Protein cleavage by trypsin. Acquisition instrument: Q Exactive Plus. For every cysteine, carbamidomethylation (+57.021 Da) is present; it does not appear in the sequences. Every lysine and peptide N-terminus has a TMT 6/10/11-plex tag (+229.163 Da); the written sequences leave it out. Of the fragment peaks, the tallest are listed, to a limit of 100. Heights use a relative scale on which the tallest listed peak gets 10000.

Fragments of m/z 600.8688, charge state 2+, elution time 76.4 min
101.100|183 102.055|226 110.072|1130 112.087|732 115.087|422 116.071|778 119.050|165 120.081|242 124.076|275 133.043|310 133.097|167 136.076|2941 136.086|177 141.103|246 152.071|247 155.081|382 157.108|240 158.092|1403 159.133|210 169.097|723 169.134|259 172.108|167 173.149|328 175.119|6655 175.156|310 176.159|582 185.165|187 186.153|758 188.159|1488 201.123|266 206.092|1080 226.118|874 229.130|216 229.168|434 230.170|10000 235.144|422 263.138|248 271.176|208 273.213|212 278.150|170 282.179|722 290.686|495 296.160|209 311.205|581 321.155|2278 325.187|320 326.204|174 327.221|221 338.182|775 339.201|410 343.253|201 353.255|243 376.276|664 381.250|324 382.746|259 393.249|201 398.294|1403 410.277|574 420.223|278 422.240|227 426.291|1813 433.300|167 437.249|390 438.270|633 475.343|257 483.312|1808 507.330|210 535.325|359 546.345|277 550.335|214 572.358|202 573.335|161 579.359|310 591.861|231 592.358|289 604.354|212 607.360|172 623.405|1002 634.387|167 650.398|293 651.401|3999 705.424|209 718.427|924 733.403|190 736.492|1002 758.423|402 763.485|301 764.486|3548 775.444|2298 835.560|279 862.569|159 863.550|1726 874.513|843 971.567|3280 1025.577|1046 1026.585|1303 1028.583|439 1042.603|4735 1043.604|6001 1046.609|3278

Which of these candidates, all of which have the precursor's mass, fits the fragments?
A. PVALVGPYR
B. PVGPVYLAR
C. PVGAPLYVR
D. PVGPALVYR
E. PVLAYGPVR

PVGPALVYR, labeled D.

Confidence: almost certain
Fragment ions: 175.119 -> y1+ | 338.182 -> y2+ | 437.249 -> y3+ | 550.335 -> y4+ | 718.427 -> y6+ | 775.444 -> y7+ | 874.513 -> y8+ | 327.221 -> b1+ | 426.291 -> b2+ | 483.312 -> b3+ | 651.401 -> b5+ | 764.486 -> b6+ | 863.550 -> b7+ | 157.108 -> y1-H2O+ | 158.092 -> y1-NH3+ | 321.155 -> y2-NH3+ | 420.223 -> y3-NH3+ | 758.423 -> y7-NH3+ | 398.294 -> a2+ | 623.405 -> a5+ | 736.492 -> a6+ | 835.560 -> a7+ | 591.861 -> p-H2O++ | 592.358 -> p-NH3++ | 226.118 -> int(GPA) | 282.179 -> int(PAL) | 325.187 -> int(VGPA) | 339.201 -> int(GPAL) | 381.250 -> int(PALV) | 112.087 -> R-NH3 immonium | 136.076 -> Y immonium | 230.170 -> whole tag